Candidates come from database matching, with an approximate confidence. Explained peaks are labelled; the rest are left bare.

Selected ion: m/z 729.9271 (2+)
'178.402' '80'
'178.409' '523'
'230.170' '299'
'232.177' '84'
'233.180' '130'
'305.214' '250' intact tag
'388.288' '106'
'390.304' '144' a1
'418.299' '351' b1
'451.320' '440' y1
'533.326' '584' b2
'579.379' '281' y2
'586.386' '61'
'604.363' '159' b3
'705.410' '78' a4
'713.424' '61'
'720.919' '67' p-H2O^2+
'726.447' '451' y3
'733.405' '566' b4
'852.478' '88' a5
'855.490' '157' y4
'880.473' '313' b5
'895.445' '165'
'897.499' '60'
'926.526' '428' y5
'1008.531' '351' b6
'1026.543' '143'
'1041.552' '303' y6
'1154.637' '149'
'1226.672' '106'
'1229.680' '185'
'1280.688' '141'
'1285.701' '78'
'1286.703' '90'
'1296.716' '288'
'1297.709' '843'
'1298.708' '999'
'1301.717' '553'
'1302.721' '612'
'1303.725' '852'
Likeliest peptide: [TMTpro]-LDAEFQK[TMTpro] (prob. 99%)
Formula: C54[13C]14H109N11[15N]4O19
Theoretical neutral mass: 1457.8375 Da
Matched intensity: 43%
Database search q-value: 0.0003
Source protein: PRKR-interacting protein 1 (PRKRIP1, Q9H875)
Location: 105-111
Neutral mass: 1457.840 Da
Order not shown by the fragments: none

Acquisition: Sample: Homo sapiens. Enzyme: trypsin. MS instrument: Orbitrap Fusion Lumos | fragmentation: HCD.